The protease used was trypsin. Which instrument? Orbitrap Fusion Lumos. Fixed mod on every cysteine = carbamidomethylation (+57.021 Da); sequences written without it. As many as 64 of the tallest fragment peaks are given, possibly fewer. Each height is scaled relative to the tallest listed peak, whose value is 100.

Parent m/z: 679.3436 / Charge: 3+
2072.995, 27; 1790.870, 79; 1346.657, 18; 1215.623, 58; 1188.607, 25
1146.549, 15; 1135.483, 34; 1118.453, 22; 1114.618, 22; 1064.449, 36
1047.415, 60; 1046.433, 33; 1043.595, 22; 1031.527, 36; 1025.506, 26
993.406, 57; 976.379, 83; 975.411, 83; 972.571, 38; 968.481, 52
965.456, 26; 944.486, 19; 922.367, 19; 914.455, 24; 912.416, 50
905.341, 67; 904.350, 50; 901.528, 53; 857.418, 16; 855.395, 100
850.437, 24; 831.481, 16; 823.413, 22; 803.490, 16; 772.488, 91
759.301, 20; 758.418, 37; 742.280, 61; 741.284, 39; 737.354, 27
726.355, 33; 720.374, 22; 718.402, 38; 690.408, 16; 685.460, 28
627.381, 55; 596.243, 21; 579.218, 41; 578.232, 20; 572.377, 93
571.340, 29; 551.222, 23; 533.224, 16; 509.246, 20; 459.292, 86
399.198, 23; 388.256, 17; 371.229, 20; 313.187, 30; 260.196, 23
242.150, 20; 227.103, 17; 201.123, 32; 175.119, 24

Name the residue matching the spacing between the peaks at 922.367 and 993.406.
A residue mass of 71.037, that of alanine (A), matches the observed gap of 71.039.

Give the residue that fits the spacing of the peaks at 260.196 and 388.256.
gap=128.060; residue=glutamine (Q); residue mass=128.059

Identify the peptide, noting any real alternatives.
1. QDNTHYYAAAESLLAQIK - 99%

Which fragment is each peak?
* 201.12 = internal SL
* 242.15 = internal QI
* 260.20 = y2
* 313.19 = internal LAQ
* 371.23 = y3-17
* 388.26 = y3
* 459.29 = y4
* 572.38 = y5
* 578.23 = b5-18
* 579.22 = b5-17
* 596.24 = b5
* 685.46 = y6
* 741.28 = b6-18
* 742.28 = b6-17
* 759.30 = b6
* 772.49 = y7
* 901.53 = y8
* 904.35 = b7-18
* 905.34 = b7-17
* 922.37 = b7
* 972.57 = y9
* 976.38 = b8-17
* 993.41 = b8
* 1043.60 = y10
* 1046.43 = b9-18
* 1047.42 = b9-17
* 1064.45 = b9
* 1118.45 = b10-17
* 1135.48 = b10
Another precursor seems to contribute: RLGIMFINQDLEVYNGR (3+), giving y1 175.12, y4 509.25, b5 571.34, b6 718.40, y6 737.35, y7 850.44